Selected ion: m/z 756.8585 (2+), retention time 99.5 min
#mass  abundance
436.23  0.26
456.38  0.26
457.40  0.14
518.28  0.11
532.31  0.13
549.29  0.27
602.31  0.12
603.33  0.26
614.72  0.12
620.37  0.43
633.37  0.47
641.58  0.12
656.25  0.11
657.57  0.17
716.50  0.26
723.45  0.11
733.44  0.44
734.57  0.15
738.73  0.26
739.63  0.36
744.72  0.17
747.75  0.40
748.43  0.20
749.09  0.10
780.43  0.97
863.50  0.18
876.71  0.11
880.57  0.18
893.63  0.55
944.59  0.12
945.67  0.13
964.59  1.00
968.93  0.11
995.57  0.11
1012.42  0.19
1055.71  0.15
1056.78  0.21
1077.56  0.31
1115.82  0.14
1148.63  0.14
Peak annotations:
mz,ion
518.28,y4
633.37,y5
780.43,y6
893.63,y7
964.59,y8
1077.56,y9
1148.63,y10
436.23,b4
549.29,b5
620.37,b6
733.44,b7
880.57,b8
995.57,b9
602.31,b6-H2O
747.75,prec-H2O^2
734.57,b7 iso1
Likeliest peptide: (+57.02)-GSYAIALFDNDNR [toss-up]
Measured neutral mass: 1511.702 Da

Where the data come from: The sample was prepared from Bacillus subtilis subsp. subtilis str. 168. Digestion enzyme: trypsin. Precursor fragmentation: CID. Fragment masses are of low resolution, good to about 0.5 m/z.